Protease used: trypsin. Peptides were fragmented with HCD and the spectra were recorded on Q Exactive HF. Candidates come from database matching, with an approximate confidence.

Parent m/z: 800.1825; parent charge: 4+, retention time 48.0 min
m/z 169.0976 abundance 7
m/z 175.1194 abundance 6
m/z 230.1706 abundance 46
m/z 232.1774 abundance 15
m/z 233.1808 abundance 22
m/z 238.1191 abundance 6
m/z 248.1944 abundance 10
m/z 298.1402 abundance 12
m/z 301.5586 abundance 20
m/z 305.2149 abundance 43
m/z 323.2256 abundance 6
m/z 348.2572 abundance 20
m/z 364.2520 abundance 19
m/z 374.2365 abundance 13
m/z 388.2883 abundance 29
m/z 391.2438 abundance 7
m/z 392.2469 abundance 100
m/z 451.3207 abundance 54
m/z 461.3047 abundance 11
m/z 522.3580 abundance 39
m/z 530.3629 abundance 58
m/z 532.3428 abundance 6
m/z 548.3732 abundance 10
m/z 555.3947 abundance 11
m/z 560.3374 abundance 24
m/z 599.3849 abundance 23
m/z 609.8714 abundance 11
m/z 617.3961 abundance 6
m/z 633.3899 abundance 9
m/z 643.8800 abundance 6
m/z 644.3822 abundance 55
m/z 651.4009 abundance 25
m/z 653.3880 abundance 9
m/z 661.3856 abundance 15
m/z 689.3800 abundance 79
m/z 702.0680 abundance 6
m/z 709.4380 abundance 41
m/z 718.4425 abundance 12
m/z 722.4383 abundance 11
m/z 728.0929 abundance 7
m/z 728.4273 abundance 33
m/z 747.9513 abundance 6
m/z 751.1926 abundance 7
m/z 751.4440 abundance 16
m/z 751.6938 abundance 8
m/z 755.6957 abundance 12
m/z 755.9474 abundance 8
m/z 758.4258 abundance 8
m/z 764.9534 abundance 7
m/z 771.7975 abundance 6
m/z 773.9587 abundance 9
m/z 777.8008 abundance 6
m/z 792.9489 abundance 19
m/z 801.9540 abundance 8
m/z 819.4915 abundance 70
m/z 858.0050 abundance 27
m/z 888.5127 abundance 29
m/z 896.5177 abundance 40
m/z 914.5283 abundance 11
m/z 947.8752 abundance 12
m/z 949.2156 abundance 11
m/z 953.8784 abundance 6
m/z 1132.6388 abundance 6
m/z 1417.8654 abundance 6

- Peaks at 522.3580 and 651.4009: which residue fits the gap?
  A gap of 129.0429 fits glutamate (E), residue mass 129.0426.

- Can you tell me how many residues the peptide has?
  18 amino acid residues.

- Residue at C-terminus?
  Lysine, i.e. K.

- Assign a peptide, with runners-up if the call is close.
  (+304.21)-SPAEPK(+304.21)S(+79.97)PAEPK(+304.21)S(+79.97)PAEAK(+304.21) (confidence 0.99)

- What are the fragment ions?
  internal PA: 169.0976
internal PAE: 298.1402
whole tag: 305.2149
a1: 364.2520
b1: 392.2469
y1: 451.3207
a2: 461.3047
y2: 522.3580
internal PK(+304.21): 530.3629
a3: 532.3428
b3: 560.3374
b6++: 609.8714
y3-H2O: 633.3899
b7-H3PO4++: 644.3822
y3: 651.4009
a4: 661.3856
b4: 689.3800
y8-H3PO4++: 709.4380
y4: 722.4383
b9-H3PO4++: 728.4273
y8++: 758.4258
y9-H3PO4++: 773.9587
b10-H3PO4++: 792.9489
y5: 819.4915
y11-H3PO4++: 858.0050
y6-H3PO4: 888.5127
y8-H3PO4: 1417.8654

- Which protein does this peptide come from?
  Neurofilament heavy polypeptide (Nefh, P19246), residues 559 to 576.

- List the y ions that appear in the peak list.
  y1, y2, y3, y4, y5 and y8.